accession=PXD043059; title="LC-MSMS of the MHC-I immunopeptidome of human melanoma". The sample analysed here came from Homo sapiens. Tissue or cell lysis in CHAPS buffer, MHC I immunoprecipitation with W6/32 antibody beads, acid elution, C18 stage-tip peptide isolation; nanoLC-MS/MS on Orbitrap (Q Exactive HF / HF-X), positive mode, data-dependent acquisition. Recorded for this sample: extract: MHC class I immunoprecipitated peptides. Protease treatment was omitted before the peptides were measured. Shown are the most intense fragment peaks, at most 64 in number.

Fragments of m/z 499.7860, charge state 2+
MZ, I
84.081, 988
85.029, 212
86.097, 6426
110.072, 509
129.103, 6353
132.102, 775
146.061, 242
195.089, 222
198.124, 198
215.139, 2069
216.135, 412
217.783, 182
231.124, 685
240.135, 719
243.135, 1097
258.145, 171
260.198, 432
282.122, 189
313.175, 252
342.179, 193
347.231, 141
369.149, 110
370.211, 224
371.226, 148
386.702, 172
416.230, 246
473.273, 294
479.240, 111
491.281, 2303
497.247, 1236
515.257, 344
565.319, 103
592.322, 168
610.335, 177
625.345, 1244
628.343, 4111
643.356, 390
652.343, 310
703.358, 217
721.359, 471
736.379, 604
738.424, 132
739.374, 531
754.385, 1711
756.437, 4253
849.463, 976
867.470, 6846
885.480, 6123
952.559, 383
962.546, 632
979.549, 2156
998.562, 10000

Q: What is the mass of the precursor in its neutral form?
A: Evaluating 2 × (m/z − 1.00728) gives 997.557 Da.

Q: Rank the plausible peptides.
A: IEKHGSSKI - 0.99

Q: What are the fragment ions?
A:
  132.102 y1
  260.198 y2
  347.231 y3
  491.281 y5
  628.343 y6
  756.437 y7
  885.480 y8
  243.135 b2
  371.226 b3
  652.343 b6
  739.374 b7
  867.470 b8
  473.273 y5-H2O
  610.335 y6-H2O
  738.424 y7-H2O
  370.211 y7-NH3(2+)
  721.359 b7-H2O
  849.463 b8-H2O
  215.139 a2
  998.562 p
  195.089 internal HG
  198.124 internal SK-H2O
  216.135 internal SK
  240.135 internal EK-H2O
  258.145 internal EK
  282.122 internal HGS
  84.081 K-NH3 immonium
  86.097 L/I immonium
  110.072 H immonium

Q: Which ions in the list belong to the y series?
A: y1, y2, y3, y5, y6, y7 and y8.

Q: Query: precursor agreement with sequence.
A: +1.8 ppm, based on a calculated m/z of 499.7851.

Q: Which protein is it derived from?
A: RAD51-associated protein 1 (RAD51AP1, Q96B01), residues 125 to 133.